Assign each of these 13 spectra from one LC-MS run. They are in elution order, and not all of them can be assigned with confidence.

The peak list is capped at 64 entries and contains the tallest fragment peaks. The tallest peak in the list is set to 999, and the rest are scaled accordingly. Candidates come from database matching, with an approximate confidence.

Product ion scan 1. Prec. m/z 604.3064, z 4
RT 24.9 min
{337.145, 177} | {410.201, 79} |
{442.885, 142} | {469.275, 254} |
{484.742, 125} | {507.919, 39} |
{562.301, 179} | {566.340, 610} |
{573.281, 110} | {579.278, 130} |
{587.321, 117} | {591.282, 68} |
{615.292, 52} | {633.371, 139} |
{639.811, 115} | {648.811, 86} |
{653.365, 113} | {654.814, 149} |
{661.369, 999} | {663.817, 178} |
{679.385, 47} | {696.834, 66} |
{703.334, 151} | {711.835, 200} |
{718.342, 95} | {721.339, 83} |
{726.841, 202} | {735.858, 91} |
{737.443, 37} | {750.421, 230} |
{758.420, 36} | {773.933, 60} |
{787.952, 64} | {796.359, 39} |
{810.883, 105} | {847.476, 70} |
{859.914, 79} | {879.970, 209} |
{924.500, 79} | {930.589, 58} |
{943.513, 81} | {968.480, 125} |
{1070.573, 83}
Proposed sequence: no confident match

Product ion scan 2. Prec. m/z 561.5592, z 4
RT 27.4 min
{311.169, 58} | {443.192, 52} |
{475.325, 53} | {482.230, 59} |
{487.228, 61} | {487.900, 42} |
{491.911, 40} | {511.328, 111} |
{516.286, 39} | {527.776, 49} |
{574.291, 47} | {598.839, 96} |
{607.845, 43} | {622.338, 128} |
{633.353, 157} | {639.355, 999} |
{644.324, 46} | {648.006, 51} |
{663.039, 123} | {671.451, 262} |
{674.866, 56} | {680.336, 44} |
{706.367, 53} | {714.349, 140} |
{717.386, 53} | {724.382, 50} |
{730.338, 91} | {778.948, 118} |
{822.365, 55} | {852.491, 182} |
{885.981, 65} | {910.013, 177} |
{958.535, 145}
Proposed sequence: GQAAPDFTLKDQN[+0.9840]GKPVSLKK, probability 0.85
PTMs: deamidation on N13; Backbone bonds with an ion: 8 of 20
Assignments:
| m/z | ion |
|---|---|
| 475.325 | y4 |
| 574.291 | internal-PDFTL |
| 598.839 | y11-H2O(2+) |
| 607.845 | y11(2+) |
| 639.355 | y17(3+) |
| 663.039 | y18(3+) |
| 671.451 | y6 |
| 778.948 | y14(2+) |
| 852.491 | y15(2+) |
| 910.013 | y16(2+) |
| 958.535 | y17(2+) |

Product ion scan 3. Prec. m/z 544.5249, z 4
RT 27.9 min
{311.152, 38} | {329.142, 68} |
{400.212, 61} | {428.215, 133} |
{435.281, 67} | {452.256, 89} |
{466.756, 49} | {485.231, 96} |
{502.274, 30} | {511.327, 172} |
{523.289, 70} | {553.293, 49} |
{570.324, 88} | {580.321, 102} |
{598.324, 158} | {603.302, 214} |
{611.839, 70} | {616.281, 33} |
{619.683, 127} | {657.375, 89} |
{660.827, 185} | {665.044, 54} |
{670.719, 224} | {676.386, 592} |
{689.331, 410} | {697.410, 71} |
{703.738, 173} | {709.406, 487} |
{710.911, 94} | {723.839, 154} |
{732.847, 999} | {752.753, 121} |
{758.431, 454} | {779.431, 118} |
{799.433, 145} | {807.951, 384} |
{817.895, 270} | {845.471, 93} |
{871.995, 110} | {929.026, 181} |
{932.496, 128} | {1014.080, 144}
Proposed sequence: AGAEVIGISGDDSASHK[+57.0215]AFASK, probability 0.40 / AGAEVIGISGDDSASH[+57.0215]KAFASK, probability 0.30
Assignments for the leading candidate:
| m/z | ion |
|---|---|
| 329.142 | b4 |
| 428.215 | b5 |
| 452.256 | y4 |
| 466.756 | y8(2+) |
| 502.274 | y9(2+) |
| 523.289 | y5 |
| 580.321 | b7-H2O |
| 598.324 | b7 |
| 603.302 | y11(2+) |
| 660.827 | y12(2+) |
| 689.331 | y13(2+) |
| 723.839 | y14-H2O(2+) |
| 732.847 | y14(2+) |
| 817.895 | y16(2+) |
| 845.471 | y7 |
| 932.496 | y8 |

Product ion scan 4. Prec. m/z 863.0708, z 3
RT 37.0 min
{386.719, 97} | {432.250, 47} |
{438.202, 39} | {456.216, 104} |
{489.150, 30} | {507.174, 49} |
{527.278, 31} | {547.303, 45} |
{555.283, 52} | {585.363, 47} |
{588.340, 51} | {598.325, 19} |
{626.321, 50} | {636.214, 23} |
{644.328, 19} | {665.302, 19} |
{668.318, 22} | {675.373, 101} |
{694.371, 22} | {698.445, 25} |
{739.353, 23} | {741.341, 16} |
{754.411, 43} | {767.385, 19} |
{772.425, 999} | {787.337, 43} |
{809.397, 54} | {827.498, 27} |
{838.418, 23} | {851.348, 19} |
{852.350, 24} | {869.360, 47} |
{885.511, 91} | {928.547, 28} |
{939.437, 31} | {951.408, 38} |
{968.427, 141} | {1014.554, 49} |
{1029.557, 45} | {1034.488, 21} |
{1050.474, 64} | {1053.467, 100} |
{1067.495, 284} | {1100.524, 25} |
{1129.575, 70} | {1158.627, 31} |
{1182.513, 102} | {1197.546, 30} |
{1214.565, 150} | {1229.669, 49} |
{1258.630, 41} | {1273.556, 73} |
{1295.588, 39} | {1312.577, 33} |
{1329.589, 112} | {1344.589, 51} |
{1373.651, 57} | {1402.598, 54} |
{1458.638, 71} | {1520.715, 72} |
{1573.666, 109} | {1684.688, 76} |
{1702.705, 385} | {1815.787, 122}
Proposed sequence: NNAGYPHN[+0.9840]VVFDEDEIPSGVDVAK, probability 0.45 / N[+0.9840]NAGYPHNVVFDEDEIPSGVDVAK, probability 0.30 / NN[+0.9840]AGYPHNVVFDEDEIPSGVDVAK, probability 0.25
Protein's organism: Arabidopsis thaliana
Assignments for the leading candidate:
| m/z | ion |
|---|---|
| 386.719 | y8(2+) |
| 432.250 | y4 |
| 489.150 | internal-DEDE |
| 507.174 | internal-FDED |
| 555.283 | internal-PSGVDV |
| 588.340 | y6 |
| 665.302 | b12(2+) |
| 675.373 | y7 |
| 754.411 | y8-H2O |
| 772.425 | y8 |
| 787.337 | b14(2+) |
| 851.348 | b8-H2O |
| 869.360 | b8 |
| 885.511 | y9 |
| 951.408 | b9-NH3 |
| 968.427 | b9 |
| 1014.554 | y10 |
| 1050.474 | b10-NH3 |
| 1067.495 | b10 |
| 1129.575 | y11 |
| 1197.546 | b11-NH3 |
| 1214.565 | b11 |
| 1258.630 | y12 |
| 1312.577 | b12-NH3 |
| 1329.589 | b12 |
| 1373.651 | y13 |
| 1458.638 | b13 |
| 1520.715 | y14 |
| 1573.666 | b14 |
| 1684.688 | b15-H2O |
| 1702.705 | b15 |
| 1815.787 | b16 |

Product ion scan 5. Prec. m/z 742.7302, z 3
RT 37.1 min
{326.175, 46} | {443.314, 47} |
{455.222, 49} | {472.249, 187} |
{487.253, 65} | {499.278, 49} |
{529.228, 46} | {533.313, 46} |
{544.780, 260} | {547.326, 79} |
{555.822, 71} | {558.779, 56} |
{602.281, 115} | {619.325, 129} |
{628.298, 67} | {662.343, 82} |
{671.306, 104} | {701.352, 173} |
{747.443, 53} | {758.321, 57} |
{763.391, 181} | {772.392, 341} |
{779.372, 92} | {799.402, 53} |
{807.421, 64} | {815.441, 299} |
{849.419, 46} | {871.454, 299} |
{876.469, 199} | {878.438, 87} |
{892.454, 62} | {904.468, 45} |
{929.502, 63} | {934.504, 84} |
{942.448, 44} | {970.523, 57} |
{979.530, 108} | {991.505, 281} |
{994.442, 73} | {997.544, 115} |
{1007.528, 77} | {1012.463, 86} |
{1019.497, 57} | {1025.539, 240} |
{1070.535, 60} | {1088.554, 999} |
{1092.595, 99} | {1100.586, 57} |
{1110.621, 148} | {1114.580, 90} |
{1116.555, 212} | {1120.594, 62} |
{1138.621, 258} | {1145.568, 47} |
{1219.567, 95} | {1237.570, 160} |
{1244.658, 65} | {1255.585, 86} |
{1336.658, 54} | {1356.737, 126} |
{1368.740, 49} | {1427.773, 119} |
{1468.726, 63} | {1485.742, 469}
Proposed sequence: KKFETLS[+27.9949]YLPDLTDSELAK, probability 0.35
Assignments:
| m/z | ion |
|---|---|
| 326.175 | internal-LPD |
| 487.253 | y9-H2O(2+) |
| 533.313 | b4 |
| 544.780 | y10(2+) |
| 662.343 | y6 |
| 747.443 | b6 |
| 763.391 | y7 |
| 876.469 | y8 |
| 991.505 | y9 |
| 997.544 | a8 |
| 1007.528 | b8-H2O |
| 1025.539 | b8 |
| 1070.535 | y10-H2O |
| 1088.554 | y10 |
| 1110.621 | a9 |
| 1120.594 | b9-H2O |
| 1138.621 | b9 |

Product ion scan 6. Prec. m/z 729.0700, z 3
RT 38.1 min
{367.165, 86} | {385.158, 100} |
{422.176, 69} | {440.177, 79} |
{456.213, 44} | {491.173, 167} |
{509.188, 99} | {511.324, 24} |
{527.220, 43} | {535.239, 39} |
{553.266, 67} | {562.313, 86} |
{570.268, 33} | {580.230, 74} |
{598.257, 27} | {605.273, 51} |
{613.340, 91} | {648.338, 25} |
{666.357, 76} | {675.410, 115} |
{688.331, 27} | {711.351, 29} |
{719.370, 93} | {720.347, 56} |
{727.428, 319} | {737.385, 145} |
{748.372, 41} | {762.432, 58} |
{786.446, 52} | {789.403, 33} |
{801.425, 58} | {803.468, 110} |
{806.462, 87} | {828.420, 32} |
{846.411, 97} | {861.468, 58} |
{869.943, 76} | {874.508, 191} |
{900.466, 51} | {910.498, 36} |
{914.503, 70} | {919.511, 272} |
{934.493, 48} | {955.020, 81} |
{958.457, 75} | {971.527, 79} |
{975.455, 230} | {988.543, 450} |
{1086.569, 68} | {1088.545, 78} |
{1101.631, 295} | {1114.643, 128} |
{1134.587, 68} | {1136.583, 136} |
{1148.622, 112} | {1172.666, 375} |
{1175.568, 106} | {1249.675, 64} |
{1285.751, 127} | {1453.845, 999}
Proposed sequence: LYAPESAPALALNAQIEK[+57.0215]TK, probability 0.60 / LYAPESAPALALNAQIE[+57.0215]KTK, probability 0.05 / LYAPESAPALALNAQIEKTK[+57.0215], probability 0.05
Assignments for the leading candidate:
| m/z | ion |
|---|---|
| 553.266 | internal-PESAPA |
| 562.313 | y4 |
| 613.340 | y17(3+) |
| 675.410 | y5 |
| 727.428 | y13(2+) |
| 786.446 | y6-NH3 |
| 803.468 | y6 |
| 806.462 | y15(2+) |
| 874.508 | y7 |
| 900.466 | b9 |
| 910.498 | y17-H2O(2+) |
| 919.511 | y17(2+) |
| 955.020 | y18(2+) |
| 971.527 | y8-NH3 |
| 988.543 | y8 |
| 1101.631 | y9 |
| 1172.666 | y10 |
| 1285.751 | y11 |
| 1453.845 | y13 |

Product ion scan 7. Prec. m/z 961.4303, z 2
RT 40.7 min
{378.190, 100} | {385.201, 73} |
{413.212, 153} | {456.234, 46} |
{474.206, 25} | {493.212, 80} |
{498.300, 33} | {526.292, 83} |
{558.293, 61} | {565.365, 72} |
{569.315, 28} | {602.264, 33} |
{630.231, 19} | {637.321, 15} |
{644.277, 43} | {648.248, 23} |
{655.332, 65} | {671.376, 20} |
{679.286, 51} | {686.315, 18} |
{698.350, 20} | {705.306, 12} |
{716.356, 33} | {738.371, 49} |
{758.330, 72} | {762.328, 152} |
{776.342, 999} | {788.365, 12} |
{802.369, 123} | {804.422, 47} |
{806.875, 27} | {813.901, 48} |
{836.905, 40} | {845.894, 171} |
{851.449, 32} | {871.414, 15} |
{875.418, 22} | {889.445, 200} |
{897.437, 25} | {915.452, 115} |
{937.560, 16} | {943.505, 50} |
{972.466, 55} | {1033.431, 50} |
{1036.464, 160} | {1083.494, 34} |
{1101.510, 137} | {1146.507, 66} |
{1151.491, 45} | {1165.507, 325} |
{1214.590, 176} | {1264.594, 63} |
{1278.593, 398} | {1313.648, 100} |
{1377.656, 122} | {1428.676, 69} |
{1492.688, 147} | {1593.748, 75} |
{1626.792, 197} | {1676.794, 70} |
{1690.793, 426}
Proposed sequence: not identified

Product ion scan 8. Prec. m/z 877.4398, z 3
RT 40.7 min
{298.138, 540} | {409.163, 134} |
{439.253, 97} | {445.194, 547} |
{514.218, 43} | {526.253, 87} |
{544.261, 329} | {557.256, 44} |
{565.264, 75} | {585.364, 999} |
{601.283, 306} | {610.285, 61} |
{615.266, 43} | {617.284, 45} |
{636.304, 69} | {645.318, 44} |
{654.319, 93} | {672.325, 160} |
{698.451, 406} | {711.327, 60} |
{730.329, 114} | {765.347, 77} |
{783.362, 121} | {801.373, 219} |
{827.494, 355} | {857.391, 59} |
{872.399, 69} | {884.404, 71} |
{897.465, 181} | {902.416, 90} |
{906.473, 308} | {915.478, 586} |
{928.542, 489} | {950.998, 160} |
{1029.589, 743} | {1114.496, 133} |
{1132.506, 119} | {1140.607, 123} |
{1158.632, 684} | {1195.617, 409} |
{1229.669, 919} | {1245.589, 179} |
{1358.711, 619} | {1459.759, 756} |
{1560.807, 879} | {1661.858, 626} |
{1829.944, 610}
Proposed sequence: unidentified

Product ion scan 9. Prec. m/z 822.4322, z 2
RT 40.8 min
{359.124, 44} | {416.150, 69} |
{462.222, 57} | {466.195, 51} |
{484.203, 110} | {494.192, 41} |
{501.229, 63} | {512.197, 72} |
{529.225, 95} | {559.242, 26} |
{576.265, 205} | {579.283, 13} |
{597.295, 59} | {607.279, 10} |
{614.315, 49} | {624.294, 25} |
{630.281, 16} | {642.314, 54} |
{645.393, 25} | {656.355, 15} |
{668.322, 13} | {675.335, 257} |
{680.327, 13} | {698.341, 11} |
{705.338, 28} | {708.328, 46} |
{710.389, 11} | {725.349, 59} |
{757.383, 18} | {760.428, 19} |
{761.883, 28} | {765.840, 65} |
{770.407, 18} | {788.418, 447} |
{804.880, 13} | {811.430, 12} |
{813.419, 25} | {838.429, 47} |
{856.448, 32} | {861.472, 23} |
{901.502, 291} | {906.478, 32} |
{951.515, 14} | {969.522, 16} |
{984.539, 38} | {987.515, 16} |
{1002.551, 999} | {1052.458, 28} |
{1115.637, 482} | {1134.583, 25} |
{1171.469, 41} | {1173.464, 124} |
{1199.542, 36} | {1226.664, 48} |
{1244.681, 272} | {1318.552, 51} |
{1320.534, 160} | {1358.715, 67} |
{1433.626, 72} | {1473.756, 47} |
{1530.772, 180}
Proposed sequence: IGN[+0.9840]NEITILVNDAEK, probability 0.95
PTMs: deamidation on N3; Backbone bonds with an ion: 11 of 14; Protein's organism: Arabidopsis thaliana
Assignments:
| m/z | ion |
|---|---|
| 359.124 | internal-N[+0.9840]NE |
| 462.222 | y4 |
| 501.229 | a5 |
| 512.197 | b5-NH3 |
| 529.225 | b5 |
| 559.242 | y5-NH3 |
| 576.265 | y5 |
| 614.315 | a6 |
| 642.314 | b6 |
| 675.335 | y6 |
| 725.349 | b7-H2O |
| 757.383 | y14-NH3(2+) |
| 770.407 | y7-H2O |
| 788.418 | y7 |
| 813.419 | p-H2O(2+) |
| 838.429 | b8-H2O |
| 856.448 | b8 |
| 901.502 | y8 |
| 951.515 | b9-H2O |
| 969.522 | b9 |
| 984.539 | y9-H2O |
| 1002.551 | y9 |
| 1115.637 | y10 |
| 1226.664 | y11-H2O |
| 1244.681 | y11 |
| 1358.715 | y12 |
| 1473.756 | y13 |
| 1530.772 | y14 |

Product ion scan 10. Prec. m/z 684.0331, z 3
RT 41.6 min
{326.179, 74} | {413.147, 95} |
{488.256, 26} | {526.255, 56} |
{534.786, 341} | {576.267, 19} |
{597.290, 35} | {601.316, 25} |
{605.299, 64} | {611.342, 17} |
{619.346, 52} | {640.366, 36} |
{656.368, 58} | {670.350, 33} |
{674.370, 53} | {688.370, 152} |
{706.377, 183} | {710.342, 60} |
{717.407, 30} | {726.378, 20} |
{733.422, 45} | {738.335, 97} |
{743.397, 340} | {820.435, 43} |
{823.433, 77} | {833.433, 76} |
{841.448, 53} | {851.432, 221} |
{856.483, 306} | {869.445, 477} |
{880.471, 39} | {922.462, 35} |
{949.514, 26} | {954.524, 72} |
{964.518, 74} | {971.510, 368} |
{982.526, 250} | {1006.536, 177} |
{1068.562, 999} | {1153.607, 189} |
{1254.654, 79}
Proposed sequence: KFETLSYLPDLSD[-18.0106]VELAK, probability 0.45 / KFETLSYLPDLS[-18.0106]DVELAK, probability 0.30 / KFETLSYLPDLSDVE[-18.0106]LAK, probability 0.10
Assignments for the leading candidate:
| m/z | ion |
|---|---|
| 488.256 | b4-H2O |
| 534.786 | y10(2+) |
| 619.346 | b5 |
| 656.368 | y6 |
| 688.370 | b6-H2O |
| 706.377 | b6 |
| 726.378 | y7-NH3 |
| 743.397 | y7 |
| 823.433 | y15(2+) |
| 841.448 | a7 |
| 851.432 | b7-H2O |
| 856.483 | y8 |
| 869.445 | b7 |
| 964.518 | b8-H2O |
| 971.510 | y9 |
| 982.526 | b8 |
| 1068.562 | y10 |

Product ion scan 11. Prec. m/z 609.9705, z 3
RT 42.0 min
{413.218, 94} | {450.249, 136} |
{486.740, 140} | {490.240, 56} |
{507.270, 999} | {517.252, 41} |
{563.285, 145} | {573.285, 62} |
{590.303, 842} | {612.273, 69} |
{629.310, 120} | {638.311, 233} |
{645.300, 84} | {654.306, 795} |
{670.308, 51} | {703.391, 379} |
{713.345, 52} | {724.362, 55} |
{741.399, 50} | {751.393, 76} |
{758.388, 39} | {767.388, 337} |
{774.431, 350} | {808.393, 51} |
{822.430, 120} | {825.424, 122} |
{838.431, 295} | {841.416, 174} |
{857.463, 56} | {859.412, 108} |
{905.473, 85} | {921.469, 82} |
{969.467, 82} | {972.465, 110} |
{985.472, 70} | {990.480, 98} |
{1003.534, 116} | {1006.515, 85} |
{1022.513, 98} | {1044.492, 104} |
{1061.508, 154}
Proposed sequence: LANQW[+31.9898]LTMALM[+15.9949]GGFAR, probability 0.85
PTMs: dioxidation on W5 and oxidation on M11; Backbone bonds with an ion: 8 of 15; Protein's organism: Arabidopsis thaliana
Assignments:
| m/z | ion |
|---|---|
| 450.249 | y4 |
| 490.240 | y5-NH3 |
| 507.270 | y5 |
| 590.303 | y6-CH4SO |
| 645.300 | b5 |
| 654.306 | y6 |
| 703.391 | y7-CH4SO |
| 758.388 | b6 |
| 767.388 | y7 |
| 774.431 | y8-CH4SO |
| 838.431 | y8 |
| 841.416 | b7-H2O |
| 905.473 | y9-CH4SO |
| 969.467 | y9 |
| 972.465 | b8-H2O |
| 990.480 | b8 |
| 1006.515 | y10-CH4SO |
| 1044.492 | b9-NH3 |
| 1061.508 | b9 |

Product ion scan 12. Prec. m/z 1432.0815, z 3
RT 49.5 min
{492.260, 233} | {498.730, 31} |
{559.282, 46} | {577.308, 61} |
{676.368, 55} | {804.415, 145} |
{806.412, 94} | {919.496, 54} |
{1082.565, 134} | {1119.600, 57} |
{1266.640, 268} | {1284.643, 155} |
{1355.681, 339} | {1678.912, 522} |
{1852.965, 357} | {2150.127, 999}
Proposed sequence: TTFQVVQPINGDPFIGSLETPVTSSPLIAW[+15.9949]YLSNLPGYR, probability 0.40
Assignments:
| m/z | ion |
|---|---|
| 492.260 | y4 |
| 559.282 | b5-H2O |
| 577.308 | b5 |
| 676.368 | b6 |
| 804.415 | b7 |
| 806.412 | y7 |
| 919.496 | y8 |
| 1082.565 | y9 |
| 1266.640 | y10-H2O |
| 1284.643 | y10 |
| 1355.681 | y11 |
| 1678.912 | y14 |
| 1852.965 | y16 |
| 2150.127 | y19 |

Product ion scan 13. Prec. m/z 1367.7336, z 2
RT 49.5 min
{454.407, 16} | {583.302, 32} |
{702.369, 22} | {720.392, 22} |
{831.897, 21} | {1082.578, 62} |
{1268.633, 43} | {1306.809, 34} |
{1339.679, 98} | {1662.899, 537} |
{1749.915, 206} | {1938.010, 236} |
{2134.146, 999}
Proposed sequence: IGSLETPVTSSPLIAWYLSNLPGYR, probability 0.90
PTMs: none; Backbone bonds with an ion: 7 of 24; Protein's organism: Arabidopsis thaliana
Assignments:
| m/z | ion |
|---|---|
| 583.302 | b6-H2O |
| 702.369 | y6-NH3 |
| 1082.578 | y9 |
| 1268.633 | y10 |
| 1339.679 | y11 |
| 1662.899 | y14 |
| 1749.915 | y15 |
| 1938.010 | y17 |
| 2134.146 | y19 |

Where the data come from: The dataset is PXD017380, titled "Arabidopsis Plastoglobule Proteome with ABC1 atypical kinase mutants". The sample is from Arabidopsis thaliana. Recorded for this sample: strain: Col-0; time: 2.5 weeks growth; medium: soil, 16 hour photoperiod. Proteins were digested with trypsin. Measured on Q Exactive.